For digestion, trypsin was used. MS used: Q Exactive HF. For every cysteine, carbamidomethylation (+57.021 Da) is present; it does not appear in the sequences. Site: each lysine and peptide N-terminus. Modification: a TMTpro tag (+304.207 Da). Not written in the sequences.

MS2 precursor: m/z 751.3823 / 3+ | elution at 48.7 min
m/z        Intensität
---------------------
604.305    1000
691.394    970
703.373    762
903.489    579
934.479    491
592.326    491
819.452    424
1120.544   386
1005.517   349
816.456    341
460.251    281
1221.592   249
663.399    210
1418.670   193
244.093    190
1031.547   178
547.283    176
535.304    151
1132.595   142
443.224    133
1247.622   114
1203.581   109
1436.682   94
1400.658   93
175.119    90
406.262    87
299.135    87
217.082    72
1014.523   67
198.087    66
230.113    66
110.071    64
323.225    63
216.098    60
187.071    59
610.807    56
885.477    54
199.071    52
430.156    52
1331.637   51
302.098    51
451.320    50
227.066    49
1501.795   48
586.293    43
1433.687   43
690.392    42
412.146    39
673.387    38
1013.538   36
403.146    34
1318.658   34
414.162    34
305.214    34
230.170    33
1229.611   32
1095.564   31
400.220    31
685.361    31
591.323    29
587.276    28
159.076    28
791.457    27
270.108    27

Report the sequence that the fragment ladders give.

With a charge of 3+, the precursor at m/z 751.3823 amounts to 2251.125 Da as a neutral molecule.

The y series is read from the C-terminus and starts from water plus a proton (19.018):
y1 175.119: +156.101 = R
y? 460.251: +285.132 = a gap that fits E + R, or V + W (order open)
y? 547.283: +87.032 = S
y? 604.305: +57.022 = G
y? 703.373: +99.068 = V
y? 816.456: +113.083 = L/I
y? 903.489: +87.033 = S
y? 1031.547: +128.058 = Q
y? 1132.595: +101.048 = T
y? 1247.622: +115.027 = D
y? 1318.658: +71.036 = A
y? 1433.687: +115.029 = D
Step from the last y ion to MH+: 818.45 = an unread stretch

The b ladder begins at 1.007 (a proton) and is read from the N-terminus:
b1 406.262: +405.255 = T with the terminal +304.21
b2 535.304: +129.042 = E
b3 592.326: +57.022 = G
b4 691.394: +99.068 = V
b5 819.452: +128.058 = Q
b6 934.479: +115.027 = D
b7 1005.517: +71.038 = A
b8 1120.544: +115.027 = D
b9 1221.592: +101.048 = T
b11 1436.682: +215.090 = a gap that fits N + T, or Q + S (order open)

Together the steps give TEGVQDADTQSLVGS(285.132 Da)R, with each open stretch written as its mass. I and L are not distinguished.

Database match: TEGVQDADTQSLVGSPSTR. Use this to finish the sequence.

285.132 Da is PST, whose residues add up to 285.132.
Total: 2251.125 Da calculated, 2251.125 Da from the precursor.

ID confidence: near certain, 99%
Ion assignments:
y6	604.31
b4	691.39
y7	703.37
y9	903.49
b6	934.48
b3	592.33
b5	819.45
b8	1120.54
b7	1005.52
y8	816.46
y4	460.25
b9	1221.59
a4	663.40
b11-H2O	1418.67
int. QD	244.09
y10	1031.55
y5	547.28
b2	535.30
y11	1132.60
y4-NH3	443.22
y12	1247.62
b9-H2O	1203.58
b11	1436.68
y1	175.12
b1	406.26
int. DT	217.08
y10-NH3	1014.52
int. QS-H2O	198.09
int. TQ	230.11
int. QS	216.10
int. EG	187.07
y9-H2O	885.48
int. DT-H2O	199.07
int. QDAD	430.16
b10-H2O	1331.64
int. DAD	302.10
y6-H2O	586.29
y14	1433.69
b4-H2O	673.39
y10-H2O	1013.54
int. DADT	403.15
y13	1318.66
intact tag	305.21
y12-H2O	1229.61
y8-NH3++	400.22
y7-H2O	685.36
y6-NH3	587.28
int. EG-CO	159.08
a5	791.46